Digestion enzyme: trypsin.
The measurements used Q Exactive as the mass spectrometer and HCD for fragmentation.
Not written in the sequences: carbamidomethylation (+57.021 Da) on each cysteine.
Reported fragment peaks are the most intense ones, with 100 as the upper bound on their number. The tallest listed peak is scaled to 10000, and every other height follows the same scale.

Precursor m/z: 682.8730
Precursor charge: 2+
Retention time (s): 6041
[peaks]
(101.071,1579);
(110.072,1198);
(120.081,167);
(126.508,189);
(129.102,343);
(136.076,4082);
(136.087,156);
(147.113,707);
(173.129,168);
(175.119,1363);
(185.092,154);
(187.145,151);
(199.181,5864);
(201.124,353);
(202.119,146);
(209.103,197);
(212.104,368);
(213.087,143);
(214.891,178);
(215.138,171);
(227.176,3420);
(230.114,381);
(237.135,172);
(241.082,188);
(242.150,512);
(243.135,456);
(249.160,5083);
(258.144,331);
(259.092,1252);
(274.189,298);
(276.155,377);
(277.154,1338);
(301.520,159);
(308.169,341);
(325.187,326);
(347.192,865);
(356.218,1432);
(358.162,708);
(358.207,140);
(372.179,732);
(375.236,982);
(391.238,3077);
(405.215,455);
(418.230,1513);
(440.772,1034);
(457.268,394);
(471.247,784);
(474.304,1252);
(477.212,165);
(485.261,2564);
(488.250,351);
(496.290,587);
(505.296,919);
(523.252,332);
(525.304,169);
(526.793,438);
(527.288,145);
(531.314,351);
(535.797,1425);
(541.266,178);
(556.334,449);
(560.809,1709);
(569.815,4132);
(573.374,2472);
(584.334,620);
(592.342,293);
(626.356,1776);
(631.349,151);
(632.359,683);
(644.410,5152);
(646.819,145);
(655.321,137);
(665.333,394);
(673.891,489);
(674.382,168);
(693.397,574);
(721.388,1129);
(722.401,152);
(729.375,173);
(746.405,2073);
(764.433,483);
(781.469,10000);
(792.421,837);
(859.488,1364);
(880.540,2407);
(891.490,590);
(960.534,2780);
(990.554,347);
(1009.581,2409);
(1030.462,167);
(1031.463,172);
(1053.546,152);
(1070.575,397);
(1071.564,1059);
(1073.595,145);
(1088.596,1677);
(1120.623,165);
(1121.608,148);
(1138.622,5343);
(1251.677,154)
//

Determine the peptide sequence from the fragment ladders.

The precursor at m/z 682.8730 with charge 2+ has a neutral mass of 1363.731 Da.

The y-ion series, read from the C-terminus, with a start of 19.018 (water plus a proton):
y1 147.113: +128.095 = K
y2 276.155: +129.042 = E
y3 347.192: +71.037 = A
y4 418.230: +71.038 = A
y5 531.314: +113.084 = L/I
y6 632.359: +101.045 = T
y7 746.405: +114.046 = N
y8 859.488: +113.083 = L/I
y9 960.534: +101.046 = T
y10 1088.596: +128.062 = Q
End of the y ladder to MH+: 276.14 = perhaps L/I + Y (order unknown)

b ladder as read from the N-terminus, with a proton (1.007) as the base:
b2 277.154: +276.147 = perhaps L/I + Y (order unknown)
b3 405.215: +128.061 = Q

So far the sequence reads [gap 276.147]QTLNTLAAEK, with masses in place of the unread parts. Each L may be isoleucine.

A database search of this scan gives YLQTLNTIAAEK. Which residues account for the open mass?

The gap of 276.147 is YL, calculated 276.147.
Its calculated mass is 1363.735 Da, and the precursor gives 1363.731.

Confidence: 99%
Peaks accounted for: 101.071 -> imm(Q), 129.102 -> y1-H2O, 136.076 -> imm(Y), 147.113 -> y1, 249.160 -> a2, 258.144 -> y2-H2O, 276.155 -> y2, 277.154 -> b2, 308.169 -> y6-NH3^2, 347.192 -> y3, 405.215 -> b3, 418.230 -> y4, 488.250 -> b4-H2O, 531.314 -> y5, 535.797 -> y10-H2O^2, 592.342 -> y11-H2O^2, 632.359 -> y6, 729.375 -> y7-NH3, 746.405 -> y7, 859.488 -> y8, 960.534 -> y9, 1070.575 -> y10-H2O, 1088.596 -> y10
Likely interfering peptide: LIEEVHAVVTVR (2+, m/z 682.90): 175.119 -> y1, 227.176 -> b2, 274.189 -> y2, 356.218 -> b3, 375.236 -> y3, 474.304 -> y4, 485.261 -> b4, 573.374 -> y5, 644.410 -> y6, 721.388 -> b6, 781.469 -> y7, 792.421 -> b7, 880.540 -> y8, 891.490 -> b8, 1009.581 -> y9, 1138.622 -> y10